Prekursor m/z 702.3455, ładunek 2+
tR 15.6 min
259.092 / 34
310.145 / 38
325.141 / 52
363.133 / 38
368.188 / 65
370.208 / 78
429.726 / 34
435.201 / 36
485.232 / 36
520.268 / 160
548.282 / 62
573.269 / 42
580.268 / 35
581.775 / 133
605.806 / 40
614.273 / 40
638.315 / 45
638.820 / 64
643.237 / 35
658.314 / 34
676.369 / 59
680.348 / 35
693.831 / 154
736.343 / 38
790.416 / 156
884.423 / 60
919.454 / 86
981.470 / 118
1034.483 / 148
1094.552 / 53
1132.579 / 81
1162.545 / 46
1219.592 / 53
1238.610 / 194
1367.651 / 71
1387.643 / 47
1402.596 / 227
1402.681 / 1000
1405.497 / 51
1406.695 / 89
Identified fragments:
y5	520.268
y6	676.369
y7	790.416
y8	919.454
y9	1034.483
y10	1162.545
y10 2+	581.775
y11 2+	638.315
b4	370.208
b5	485.232
b6	614.273
b8	884.423
b9	981.470
b10	1094.552
b12	1238.610
y10-NH3 2+	573.269
y12-NH3 2+	658.314
precursor-NH3 2+	693.831
y11 2+ M+1	638.820
Interpretation: AGLQDENRPIGSF
Reliability: firm
Alternatives: none found
PTMs: none
Theoretical neutral mass: 1402.6841 Da
Bonds covered: 10 of 12
Species: Akkermansia muciniphila
Termini: one end was not made by the enzyme
Order not fixed by the main ion series: A1-G2, G11-S12

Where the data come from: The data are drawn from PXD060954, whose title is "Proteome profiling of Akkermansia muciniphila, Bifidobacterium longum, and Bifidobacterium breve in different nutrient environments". organism=Akkermansia muciniphila ATCC BAA-835. The proteins had been digested by trypsin. Source instrument: timsTOF Pro.